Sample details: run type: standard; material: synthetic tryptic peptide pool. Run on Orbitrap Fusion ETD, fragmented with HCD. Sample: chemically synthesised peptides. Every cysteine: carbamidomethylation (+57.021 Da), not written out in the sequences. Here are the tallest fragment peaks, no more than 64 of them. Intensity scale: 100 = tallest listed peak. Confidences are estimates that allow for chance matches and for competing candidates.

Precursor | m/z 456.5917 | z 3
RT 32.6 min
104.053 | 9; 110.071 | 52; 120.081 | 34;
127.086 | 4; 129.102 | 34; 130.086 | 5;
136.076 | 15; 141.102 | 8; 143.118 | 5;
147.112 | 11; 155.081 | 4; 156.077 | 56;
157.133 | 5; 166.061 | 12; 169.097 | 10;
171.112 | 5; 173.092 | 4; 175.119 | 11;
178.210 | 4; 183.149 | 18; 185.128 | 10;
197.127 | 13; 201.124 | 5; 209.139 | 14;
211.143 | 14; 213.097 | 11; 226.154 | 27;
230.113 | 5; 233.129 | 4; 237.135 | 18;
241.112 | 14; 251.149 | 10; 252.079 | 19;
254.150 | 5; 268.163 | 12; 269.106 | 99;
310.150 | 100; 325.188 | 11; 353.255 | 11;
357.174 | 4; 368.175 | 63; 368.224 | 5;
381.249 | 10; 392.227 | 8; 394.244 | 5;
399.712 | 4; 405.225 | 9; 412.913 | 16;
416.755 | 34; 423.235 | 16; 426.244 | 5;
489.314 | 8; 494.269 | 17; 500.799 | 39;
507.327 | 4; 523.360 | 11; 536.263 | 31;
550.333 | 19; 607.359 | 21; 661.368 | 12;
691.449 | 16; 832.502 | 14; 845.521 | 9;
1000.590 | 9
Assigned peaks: 156.077 is y1 +H, 213.097 is y2 +G, 310.150 is y3 +P, 423.235 is y4 +L, 494.269 is y5 +A, 607.359 is y6 +L, 368.224 is y7^2 +K, 832.502 is y8 +P, 416.755 is y8^2, 1000.590 is y10 +PA, 500.799 is y10^2, 550.333 is y11^2 +V, 412.913 is y12^3 +H, 269.106 is b2 +MH, 368.175 is b3 +V, 536.263 is b5 +PA, 405.225 is y4-18, 241.112 is a2, 127.086 is internal-PG-28, 141.102 is internal-PA-28, 155.081 is internal-PG, 157.133 is internal-LA-28, 169.097 is internal-PA, 183.149 is internal-LP-28, 185.128 is internal-LA, 197.127 is internal-VP, 209.139 is internal-HV-28, 211.143 is internal-LP, 226.154 is internal-PK, 237.135 is internal-HV, 268.163 is internal-VPA, 394.244 is internal-PAPK, 507.327 is internal-PAPKL, 523.360 is internal-PKLAL, 104.053 is immonium M, 110.071 is immonium H
Shortlist:
- MHVPAPKLALPGH: 99%
Modifications: none; Elemental formula: C63H102N18O14S; Precursor error: -0.8 ppm; Share of listed intensity explained: 74%; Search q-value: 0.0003; Termini: one end was not made by the enzyme